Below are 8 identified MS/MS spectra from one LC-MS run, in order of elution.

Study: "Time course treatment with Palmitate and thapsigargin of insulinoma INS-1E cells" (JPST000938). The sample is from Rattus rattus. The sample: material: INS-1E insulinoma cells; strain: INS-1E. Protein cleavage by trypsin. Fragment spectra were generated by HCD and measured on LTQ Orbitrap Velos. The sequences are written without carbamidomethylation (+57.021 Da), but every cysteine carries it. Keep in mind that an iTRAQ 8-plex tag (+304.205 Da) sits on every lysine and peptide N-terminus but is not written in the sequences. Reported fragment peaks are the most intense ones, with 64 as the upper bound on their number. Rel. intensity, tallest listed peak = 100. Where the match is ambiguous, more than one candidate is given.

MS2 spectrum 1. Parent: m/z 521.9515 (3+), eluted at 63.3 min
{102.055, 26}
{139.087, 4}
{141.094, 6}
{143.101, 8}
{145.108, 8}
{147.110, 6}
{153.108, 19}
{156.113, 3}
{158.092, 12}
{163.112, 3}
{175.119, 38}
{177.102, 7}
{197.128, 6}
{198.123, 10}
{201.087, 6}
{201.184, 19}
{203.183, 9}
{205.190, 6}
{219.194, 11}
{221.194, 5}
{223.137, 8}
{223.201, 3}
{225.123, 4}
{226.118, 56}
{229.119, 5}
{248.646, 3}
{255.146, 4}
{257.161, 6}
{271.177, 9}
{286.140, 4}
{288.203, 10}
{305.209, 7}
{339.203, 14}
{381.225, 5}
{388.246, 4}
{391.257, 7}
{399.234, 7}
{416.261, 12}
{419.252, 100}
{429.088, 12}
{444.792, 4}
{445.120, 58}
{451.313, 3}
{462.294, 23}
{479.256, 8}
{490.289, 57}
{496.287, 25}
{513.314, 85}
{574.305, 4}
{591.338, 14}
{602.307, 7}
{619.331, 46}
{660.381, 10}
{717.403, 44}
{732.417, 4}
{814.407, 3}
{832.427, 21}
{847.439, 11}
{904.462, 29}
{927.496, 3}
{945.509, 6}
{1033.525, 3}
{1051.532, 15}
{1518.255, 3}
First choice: NAELDGFPQLR (prob. 0.99)
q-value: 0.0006
Neutral mass: 1562.833 Da
Fragment assignments:
m/z 102.055: imm. E
m/z 158.092: y1-17
m/z 175.119: y1
m/z 198.123: internal-PQ-28
m/z 201.087: internal-AE
m/z 226.118: internal-PQ
m/z 229.119: internal-LD
m/z 248.646: y4-17^2
m/z 257.161: y4^2
m/z 271.177: y2-17
m/z 286.140: internal-LDG
m/z 288.203: y2
m/z 305.209: tag ion
m/z 339.203: internal-PQL
m/z 391.257: a1
m/z 399.234: y3-17
m/z 416.261: y3
m/z 419.252: b1
m/z 462.294: a2
m/z 490.289: b2
m/z 496.287: y4-17
m/z 513.314: y4
m/z 591.338: a3
m/z 602.307: b3-17
m/z 619.331: b3
m/z 660.381: y5
m/z 717.403: y6
m/z 732.417: b4
m/z 814.407: y7-18
m/z 832.427: y7
m/z 847.439: b5
m/z 904.462: b6
m/z 927.496: y8-18
m/z 945.509: y8
m/z 1033.525: b7-18
m/z 1051.532: b7

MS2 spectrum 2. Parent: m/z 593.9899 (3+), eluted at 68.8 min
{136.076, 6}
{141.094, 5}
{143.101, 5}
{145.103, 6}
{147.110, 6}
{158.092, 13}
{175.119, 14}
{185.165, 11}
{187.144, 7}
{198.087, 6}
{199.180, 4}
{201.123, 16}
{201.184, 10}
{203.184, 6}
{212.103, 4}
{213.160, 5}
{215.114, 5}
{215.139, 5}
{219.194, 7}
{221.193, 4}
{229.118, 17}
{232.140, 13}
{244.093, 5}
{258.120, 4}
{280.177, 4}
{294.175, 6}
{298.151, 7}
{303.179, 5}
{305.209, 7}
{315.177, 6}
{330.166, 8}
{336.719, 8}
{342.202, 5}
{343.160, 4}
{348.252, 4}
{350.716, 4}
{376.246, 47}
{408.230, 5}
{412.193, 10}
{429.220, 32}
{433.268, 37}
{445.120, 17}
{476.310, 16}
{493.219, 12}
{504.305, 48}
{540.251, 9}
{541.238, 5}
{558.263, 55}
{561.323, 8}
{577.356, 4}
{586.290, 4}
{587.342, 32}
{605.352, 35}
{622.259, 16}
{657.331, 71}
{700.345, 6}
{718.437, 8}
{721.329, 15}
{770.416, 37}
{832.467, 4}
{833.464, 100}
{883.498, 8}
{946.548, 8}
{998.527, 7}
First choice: AGATLDILVENM(ox)GR (prob. 0.99)
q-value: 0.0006
Neutral mass: 1778.948 Da
Fragment assignments:
m/z 158.092: y1-17
m/z 175.119: y1
m/z 185.165: internal-LV-28
m/z 187.144: internal-TL-28
m/z 201.123: internal-LD-28
m/z 213.160: internal-LV
m/z 215.114: y2-17
m/z 215.139: internal-TL
m/z 229.118: internal-LD
m/z 232.140: y2
m/z 244.093: internal-EN
m/z 305.209: tag ion
m/z 315.177: y3-64
m/z 330.166: internal-TLD
m/z 342.202: internal-LDI
m/z 343.160: internal-VEN
m/z 348.252: a1
m/z 376.246: b1
m/z 429.220: y4-64
m/z 433.268: b2
m/z 476.310: a3
m/z 493.219: y4
m/z 504.305: b3
m/z 558.263: y5-64
m/z 577.356: a4
m/z 587.342: b4-18
m/z 605.352: b4
m/z 622.259: y5
m/z 657.331: y6-64
m/z 718.437: b5
m/z 721.329: y6
m/z 770.416: y7-64
m/z 833.464: b6
m/z 883.498: y8-64
m/z 946.548: b7
m/z 998.527: y9-64

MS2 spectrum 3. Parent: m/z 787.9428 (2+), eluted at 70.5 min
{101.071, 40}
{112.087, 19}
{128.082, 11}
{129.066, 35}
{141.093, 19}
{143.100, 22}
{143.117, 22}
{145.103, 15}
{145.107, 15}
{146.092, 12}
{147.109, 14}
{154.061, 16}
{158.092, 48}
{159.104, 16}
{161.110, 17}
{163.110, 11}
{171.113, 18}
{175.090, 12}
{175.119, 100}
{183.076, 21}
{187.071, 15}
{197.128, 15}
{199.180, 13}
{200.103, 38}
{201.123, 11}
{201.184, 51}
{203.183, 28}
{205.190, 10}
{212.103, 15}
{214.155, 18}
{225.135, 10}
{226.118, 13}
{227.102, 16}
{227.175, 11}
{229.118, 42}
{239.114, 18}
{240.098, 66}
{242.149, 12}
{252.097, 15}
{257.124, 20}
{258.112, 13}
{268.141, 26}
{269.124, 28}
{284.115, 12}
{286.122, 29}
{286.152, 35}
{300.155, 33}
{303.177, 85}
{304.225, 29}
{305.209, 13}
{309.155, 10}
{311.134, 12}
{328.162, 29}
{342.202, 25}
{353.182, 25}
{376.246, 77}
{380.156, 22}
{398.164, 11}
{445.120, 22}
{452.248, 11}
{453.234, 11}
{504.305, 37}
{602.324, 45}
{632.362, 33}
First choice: AQQLLDAVEQR (prob. 0.99)
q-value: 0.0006
Neutral mass: 1573.871 Da
Fragment assignments:
m/z 101.071: imm. Q
m/z 112.087: imm. R-17
m/z 158.092: y1-17
m/z 175.119: y1
m/z 286.152: y2-17
m/z 300.155: internal-LDA
m/z 303.177: y2
m/z 305.209: tag ion
m/z 342.202: internal-LLD
m/z 376.246: b1
m/z 504.305: b2
m/z 602.324: y5
m/z 632.362: b3

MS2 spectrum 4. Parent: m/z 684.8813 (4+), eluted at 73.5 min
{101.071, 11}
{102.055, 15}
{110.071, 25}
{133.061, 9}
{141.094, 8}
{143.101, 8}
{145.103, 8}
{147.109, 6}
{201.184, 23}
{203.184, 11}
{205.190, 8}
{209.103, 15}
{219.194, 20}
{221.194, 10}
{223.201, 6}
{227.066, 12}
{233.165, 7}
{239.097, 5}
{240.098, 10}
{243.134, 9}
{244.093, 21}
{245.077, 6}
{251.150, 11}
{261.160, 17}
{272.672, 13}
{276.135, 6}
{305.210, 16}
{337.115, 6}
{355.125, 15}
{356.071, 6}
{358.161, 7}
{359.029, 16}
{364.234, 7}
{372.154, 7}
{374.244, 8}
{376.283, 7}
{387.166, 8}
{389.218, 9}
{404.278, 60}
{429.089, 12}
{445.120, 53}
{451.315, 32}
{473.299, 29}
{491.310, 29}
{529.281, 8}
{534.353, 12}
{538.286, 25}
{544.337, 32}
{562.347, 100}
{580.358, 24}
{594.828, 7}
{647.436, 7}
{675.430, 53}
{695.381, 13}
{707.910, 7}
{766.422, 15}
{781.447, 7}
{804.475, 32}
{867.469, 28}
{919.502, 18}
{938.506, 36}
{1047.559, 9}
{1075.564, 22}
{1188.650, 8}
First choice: VSALEDQQFLIIHATADEK (prob. 0.99)
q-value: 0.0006
Neutral mass: 2735.496 Da
Fragment assignments:
m/z 101.071: imm. Q
m/z 102.055: imm. E
m/z 110.071: imm. H
m/z 209.103: internal-HA
m/z 227.066: internal-ED-18
m/z 233.165: internal-FL-28
m/z 243.134: internal-LE
m/z 244.093: internal-DQ
m/z 245.077: internal-ED
m/z 251.150: internal-IH
m/z 261.160: internal-FL
m/z 276.135: internal-QF
m/z 305.210: tag ion
m/z 358.161: internal-LED
m/z 364.234: internal-IIH
m/z 372.154: internal-DQQ
m/z 374.244: internal-FLI
m/z 376.283: a1
m/z 389.218: internal-QFL
m/z 404.278: b1
m/z 451.315: y1
m/z 473.299: b2-18
m/z 491.310: b2
m/z 529.281: y7-18^2
m/z 534.353: a3
m/z 538.286: y7^2
m/z 544.337: b3-18
m/z 562.347: b3
m/z 580.358: y2
m/z 594.828: y8^2
m/z 647.436: a4
m/z 675.430: b4
m/z 695.381: y3
m/z 707.910: y10^2
m/z 766.422: y4
m/z 781.447: y11^2
m/z 804.475: b5
m/z 867.469: y5
m/z 919.502: b6
m/z 938.506: y6
m/z 1047.559: b7
m/z 1075.564: y7
m/z 1188.650: y8

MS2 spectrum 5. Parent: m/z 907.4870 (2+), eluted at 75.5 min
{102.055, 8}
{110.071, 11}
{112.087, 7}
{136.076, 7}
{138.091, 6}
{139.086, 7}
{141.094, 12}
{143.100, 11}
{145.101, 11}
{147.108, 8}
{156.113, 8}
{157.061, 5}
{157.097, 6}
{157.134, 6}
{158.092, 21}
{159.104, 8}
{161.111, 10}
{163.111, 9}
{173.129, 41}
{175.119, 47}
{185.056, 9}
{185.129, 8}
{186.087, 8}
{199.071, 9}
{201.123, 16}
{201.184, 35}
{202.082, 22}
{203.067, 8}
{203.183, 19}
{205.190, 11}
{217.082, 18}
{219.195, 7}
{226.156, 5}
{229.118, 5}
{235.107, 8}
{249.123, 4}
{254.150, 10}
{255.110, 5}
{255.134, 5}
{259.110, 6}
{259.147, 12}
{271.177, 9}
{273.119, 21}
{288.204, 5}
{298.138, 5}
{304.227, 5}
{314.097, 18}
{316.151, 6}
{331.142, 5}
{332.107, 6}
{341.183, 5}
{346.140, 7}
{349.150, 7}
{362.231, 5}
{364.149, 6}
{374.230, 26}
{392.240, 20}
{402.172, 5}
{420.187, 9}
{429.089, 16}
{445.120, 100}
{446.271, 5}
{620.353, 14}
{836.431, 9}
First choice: SIDSEFSNAIASIR (prob. 0.90)
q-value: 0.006
Neutral mass: 1812.959 Da
Fragment assignments:
m/z 102.055: imm. E
m/z 112.087: imm. R-17
m/z 158.092: y1-17
m/z 175.119: y1
m/z 271.177: y2-17
m/z 288.204: y2
m/z 392.240: b1
m/z 446.271: y4
m/z 620.353: b3
m/z 836.431: b5

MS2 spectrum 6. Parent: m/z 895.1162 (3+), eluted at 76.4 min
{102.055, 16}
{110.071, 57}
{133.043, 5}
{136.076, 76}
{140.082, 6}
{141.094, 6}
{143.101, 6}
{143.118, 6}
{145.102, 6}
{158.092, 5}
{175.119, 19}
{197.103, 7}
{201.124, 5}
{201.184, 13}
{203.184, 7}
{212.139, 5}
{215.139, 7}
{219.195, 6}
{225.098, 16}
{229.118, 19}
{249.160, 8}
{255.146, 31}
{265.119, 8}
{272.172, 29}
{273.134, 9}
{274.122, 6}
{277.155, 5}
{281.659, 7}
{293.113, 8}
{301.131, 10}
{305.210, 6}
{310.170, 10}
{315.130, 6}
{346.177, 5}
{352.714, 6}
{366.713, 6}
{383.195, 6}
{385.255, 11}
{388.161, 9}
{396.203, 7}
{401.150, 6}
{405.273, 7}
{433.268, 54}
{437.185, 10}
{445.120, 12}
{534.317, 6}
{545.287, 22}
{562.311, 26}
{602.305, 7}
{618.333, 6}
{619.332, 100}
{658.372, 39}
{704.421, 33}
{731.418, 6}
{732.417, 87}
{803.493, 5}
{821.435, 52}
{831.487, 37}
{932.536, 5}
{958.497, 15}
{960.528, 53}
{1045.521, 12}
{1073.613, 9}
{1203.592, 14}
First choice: QEGIVEIYEDGTSHYLCLPR (prob. 0.99)
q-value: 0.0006
Neutral mass: 2682.327 Da
Fragment assignments:
m/z 102.055: imm. E
m/z 110.071: imm. H
m/z 133.043: imm. C(cam)
m/z 136.076: imm. Y
m/z 158.092: y1-17
m/z 175.119: y1
m/z 197.103: internal-SH-28
m/z 201.124: internal-VE-28
m/z 225.098: internal-SH
m/z 229.118: internal-VE
m/z 249.160: internal-IY-28
m/z 255.146: y2-17
m/z 265.119: internal-YE-28
m/z 272.172: y2
m/z 273.134: internal-HY-28
m/z 274.122: internal-LC
m/z 277.155: internal-IY
m/z 293.113: internal-YE
m/z 301.131: internal-HY
m/z 305.210: tag ion
m/z 385.255: y3
m/z 388.161: internal-SHY
m/z 405.273: a1
m/z 433.268: b1
m/z 437.185: internal-YLC
m/z 534.317: a2
m/z 545.287: y4
m/z 562.311: b2
m/z 602.305: y10^2
m/z 619.332: b3
m/z 658.372: y5
m/z 704.421: a4
m/z 732.417: b4
m/z 803.493: a5
m/z 821.435: y6
m/z 831.487: b5
m/z 932.536: a6
m/z 958.497: y7
m/z 960.528: b6
m/z 1045.521: y8
m/z 1073.613: b7
m/z 1203.592: y10

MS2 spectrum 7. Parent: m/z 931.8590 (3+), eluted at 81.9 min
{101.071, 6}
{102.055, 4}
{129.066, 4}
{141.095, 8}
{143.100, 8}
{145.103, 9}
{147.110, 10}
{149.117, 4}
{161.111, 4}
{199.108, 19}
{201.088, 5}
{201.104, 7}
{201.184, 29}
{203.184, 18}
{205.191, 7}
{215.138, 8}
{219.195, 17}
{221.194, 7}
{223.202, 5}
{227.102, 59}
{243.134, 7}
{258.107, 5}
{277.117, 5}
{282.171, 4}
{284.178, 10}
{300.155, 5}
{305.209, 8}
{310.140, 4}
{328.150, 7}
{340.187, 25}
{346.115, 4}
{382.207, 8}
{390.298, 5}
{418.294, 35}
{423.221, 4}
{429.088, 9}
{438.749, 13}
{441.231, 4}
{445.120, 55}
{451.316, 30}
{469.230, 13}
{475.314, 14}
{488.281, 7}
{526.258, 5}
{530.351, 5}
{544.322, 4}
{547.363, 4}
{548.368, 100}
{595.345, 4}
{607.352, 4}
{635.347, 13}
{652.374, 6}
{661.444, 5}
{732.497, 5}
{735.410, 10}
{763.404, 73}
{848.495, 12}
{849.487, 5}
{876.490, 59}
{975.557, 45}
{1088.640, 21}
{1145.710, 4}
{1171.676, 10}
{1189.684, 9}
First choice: LGCQIVLTPELEGAEFALPK (prob. 0.99)
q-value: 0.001
Neutral mass: 2792.555 Da
Fragment assignments:
m/z 101.071: imm. Q
m/z 102.055: imm. E
m/z 129.066: internal-GA
m/z 199.108: internal-TP
m/z 201.088: internal-AE
m/z 215.138: internal-LT
m/z 227.102: internal-PE
m/z 243.134: internal-EL
m/z 258.107: internal-EGA
m/z 277.117: internal-EF
m/z 300.155: internal-LEG
m/z 305.209: tag ion
m/z 310.140: internal-TPE-18
m/z 328.150: internal-TPE
m/z 340.187: internal-PEL
m/z 346.115: internal-GCQ
m/z 390.298: a1
m/z 418.294: b1
m/z 441.231: internal-LTPE
m/z 451.316: y1
m/z 469.230: internal-PELE
m/z 475.314: b2
m/z 530.351: y2-18
m/z 548.368: y2
m/z 607.352: a3
m/z 635.347: b3
m/z 661.444: y3
m/z 732.497: y4
m/z 735.410: a4
m/z 763.404: b4
m/z 848.495: a5
m/z 849.487: a5 iso1
m/z 876.490: b5
m/z 975.557: b6
m/z 1088.640: b7
m/z 1171.676: b8-18
m/z 1189.684: b8

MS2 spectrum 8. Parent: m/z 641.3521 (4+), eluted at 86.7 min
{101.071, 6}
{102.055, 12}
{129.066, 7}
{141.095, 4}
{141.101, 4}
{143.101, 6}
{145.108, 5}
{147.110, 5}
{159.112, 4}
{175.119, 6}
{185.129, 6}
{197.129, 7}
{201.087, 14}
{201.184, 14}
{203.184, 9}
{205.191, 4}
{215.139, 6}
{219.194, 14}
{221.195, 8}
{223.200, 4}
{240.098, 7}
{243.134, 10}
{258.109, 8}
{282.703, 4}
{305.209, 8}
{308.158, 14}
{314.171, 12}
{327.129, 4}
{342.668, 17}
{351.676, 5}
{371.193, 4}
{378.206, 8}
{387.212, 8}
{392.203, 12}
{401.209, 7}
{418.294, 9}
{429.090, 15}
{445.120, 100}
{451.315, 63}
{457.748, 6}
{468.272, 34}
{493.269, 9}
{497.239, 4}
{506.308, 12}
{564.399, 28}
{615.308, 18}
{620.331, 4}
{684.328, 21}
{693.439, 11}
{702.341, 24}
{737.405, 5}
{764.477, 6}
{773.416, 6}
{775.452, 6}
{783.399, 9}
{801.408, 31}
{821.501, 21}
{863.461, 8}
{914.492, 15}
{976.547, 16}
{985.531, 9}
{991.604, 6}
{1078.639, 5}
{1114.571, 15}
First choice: YM(ox)SVIAELEQSGLGAELK (prob. 0.99)
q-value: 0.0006
Neutral mass: 2561.379 Da
Fragment assignments:
m/z 101.071: imm. Q
m/z 102.055: imm. E
m/z 129.066: internal-GA
m/z 185.129: internal-IA
m/z 201.087: internal-AE
m/z 215.139: internal-EL-28
m/z 240.098: internal-EQ-18
m/z 243.134: internal-EL
m/z 258.109: internal-EQ
m/z 282.703: y2^2
m/z 305.209: tag ion
m/z 314.171: internal-IAE
m/z 371.193: internal-LEQ
m/z 451.315: y1
m/z 468.272: b1
m/z 564.399: y2
m/z 615.308: b2
m/z 684.328: b3-18
m/z 693.439: y3
m/z 702.341: b3
m/z 737.405: b4-64
m/z 764.477: y4
m/z 773.416: a4
m/z 783.399: b4-18
m/z 801.408: b4
m/z 821.501: y5
m/z 914.492: b5
m/z 985.531: b6
m/z 991.604: y7
m/z 1078.639: y8
m/z 1114.571: b7